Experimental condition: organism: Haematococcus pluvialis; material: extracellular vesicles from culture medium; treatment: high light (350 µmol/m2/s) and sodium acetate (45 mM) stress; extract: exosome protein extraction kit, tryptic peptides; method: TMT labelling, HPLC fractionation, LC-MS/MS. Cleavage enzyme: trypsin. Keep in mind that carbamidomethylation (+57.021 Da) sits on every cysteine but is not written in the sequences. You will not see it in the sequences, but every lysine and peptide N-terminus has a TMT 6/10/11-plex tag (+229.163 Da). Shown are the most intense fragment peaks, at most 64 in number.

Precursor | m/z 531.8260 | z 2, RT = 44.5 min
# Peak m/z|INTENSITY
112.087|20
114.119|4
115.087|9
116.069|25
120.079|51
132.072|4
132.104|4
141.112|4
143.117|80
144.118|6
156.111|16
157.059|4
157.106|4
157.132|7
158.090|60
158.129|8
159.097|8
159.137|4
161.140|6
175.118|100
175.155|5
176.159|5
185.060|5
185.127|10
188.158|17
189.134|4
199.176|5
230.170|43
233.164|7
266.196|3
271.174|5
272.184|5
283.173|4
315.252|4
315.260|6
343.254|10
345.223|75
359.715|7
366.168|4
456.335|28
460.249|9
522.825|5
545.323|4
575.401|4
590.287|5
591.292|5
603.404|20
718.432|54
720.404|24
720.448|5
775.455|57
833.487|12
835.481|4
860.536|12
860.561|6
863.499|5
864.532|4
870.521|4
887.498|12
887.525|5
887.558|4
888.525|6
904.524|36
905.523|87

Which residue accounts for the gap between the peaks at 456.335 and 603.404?
For a gap of 147.069, the match is phenylalanine (F), with residue mass 147.068.

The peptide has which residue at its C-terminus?
Arginine [R].

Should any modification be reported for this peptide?
None to report.

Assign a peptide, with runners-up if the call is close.
LLFDGIR
Confidence: fairly high, 95%

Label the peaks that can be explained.
175.12 (y1), 345.22 (y3), 460.25 (y4), 720.40 (y6), 343.25 (b1), 456.34 (b2), 603.40 (b3), 718.43 (b4), 775.46 (b5), 888.53 (b6), 157.11 (y1-H2O), 158.09 (y1-NH3), 271.17 (y2-NH3), 590.29 (y5-NH3), 870.52 (b6-H2O), 315.26 (a1), 575.40 (a3), 860.54 (a6), 522.83 (precursor-H2O++), 112.09 (imm R-NH3), 120.08 (imm F), 230.17 (tag ion)